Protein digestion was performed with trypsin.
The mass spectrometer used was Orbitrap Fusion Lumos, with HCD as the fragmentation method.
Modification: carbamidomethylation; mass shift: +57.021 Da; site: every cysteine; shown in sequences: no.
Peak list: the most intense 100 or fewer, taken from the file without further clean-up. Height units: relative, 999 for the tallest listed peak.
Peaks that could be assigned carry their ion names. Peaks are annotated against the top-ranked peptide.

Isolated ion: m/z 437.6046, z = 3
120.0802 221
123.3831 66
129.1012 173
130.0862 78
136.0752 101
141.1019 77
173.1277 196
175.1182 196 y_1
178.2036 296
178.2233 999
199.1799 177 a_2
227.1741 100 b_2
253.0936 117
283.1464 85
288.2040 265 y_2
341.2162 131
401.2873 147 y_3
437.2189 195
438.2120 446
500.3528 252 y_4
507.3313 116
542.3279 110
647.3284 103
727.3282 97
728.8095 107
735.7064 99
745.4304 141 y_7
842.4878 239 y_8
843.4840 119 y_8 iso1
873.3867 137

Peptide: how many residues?
The peptide has 11 residues.

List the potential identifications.
LLK(gg)PGGMVLLR, probability 99%

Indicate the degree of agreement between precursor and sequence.
Error in ppm: +1.2 (calculated m/z 437.6041).